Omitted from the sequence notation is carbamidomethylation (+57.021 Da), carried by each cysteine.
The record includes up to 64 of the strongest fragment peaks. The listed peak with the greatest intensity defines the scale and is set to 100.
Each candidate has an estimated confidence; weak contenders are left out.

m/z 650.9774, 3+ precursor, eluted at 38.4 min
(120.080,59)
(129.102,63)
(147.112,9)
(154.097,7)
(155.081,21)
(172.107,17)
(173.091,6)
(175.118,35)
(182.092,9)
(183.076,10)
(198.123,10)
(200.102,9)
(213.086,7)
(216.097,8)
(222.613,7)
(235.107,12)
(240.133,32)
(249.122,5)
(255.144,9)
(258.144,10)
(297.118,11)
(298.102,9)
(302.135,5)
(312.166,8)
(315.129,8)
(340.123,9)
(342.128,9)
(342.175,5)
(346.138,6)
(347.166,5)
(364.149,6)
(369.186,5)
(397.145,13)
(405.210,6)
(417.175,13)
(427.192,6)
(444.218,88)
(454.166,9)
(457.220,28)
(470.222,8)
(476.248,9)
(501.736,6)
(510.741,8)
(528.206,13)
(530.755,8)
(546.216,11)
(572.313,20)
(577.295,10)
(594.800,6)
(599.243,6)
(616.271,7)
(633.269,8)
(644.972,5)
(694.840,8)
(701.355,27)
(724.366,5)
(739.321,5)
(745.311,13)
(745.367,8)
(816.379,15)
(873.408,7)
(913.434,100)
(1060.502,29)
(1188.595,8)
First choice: QADFTAEKFPDEKPGDR, near certain
PTMs: none | Molecular formula: C85H127N23O30 | Calculated mass: 1949.9119 Da | Precursor error: -0.8 ppm | Protein match: Intracellular hyaluronan-binding protein 4 (HABP4, Q5JVS0) | Location: 159-175 | Organism: Homo sapiens | Measured neutral mass: 1949.910 Da | Order not shown by the fragments: Q1-A2, A6-E7, G15-D16
Interpreted peaks:
120.08: immonium F
155.08: int(PG)
172.11: a2
173.09: int(TA)
175.12: y1
182.09: b2-H2O
183.08: b2-NH3
200.10: b2
213.09: int(PD)
222.61: y4 2+
240.13: int(EK-H2O)
249.12: int(FT)
258.14: int(EK)
297.12: b3-H2O
298.10: b3-NH3
302.14: int(TAE)
315.13: b3
342.13: int(PDE)
342.18: y6-H2O 2+
346.14: int(DFT-H2O)
347.17: y3
364.15: int(DFT)
405.21: int(EKF)
427.19: y4-NH3
444.22: y4
457.22: y8 2+
470.22: int(PDEK)
476.25: int(AEKF)
510.74: b9-H2O 2+
530.76: y9 2+
546.22: b5-NH3
572.31: y5
594.80: y10 2+
616.27: b6-H2O
644.97: parent-H2O 3+
694.84: y12 2+
701.36: y6
745.31: b7-H2O
745.37: y13 2+
816.38: y7
873.41: b8-H2O
913.43: y8
1060.50: y9
1188.60: y10

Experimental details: Organism of origin: Homo sapiens. The sample: clinical group: histologically normal; time: adult; material: CD8+ T cells; extract: basic reversed-phase peptide fractionation; method: basic reversed-phase fractionation, LTQ Orbitrap Elite; fraction: 20. Proteins were cut into peptides with trypsin. Acquired with HCD fragmentation.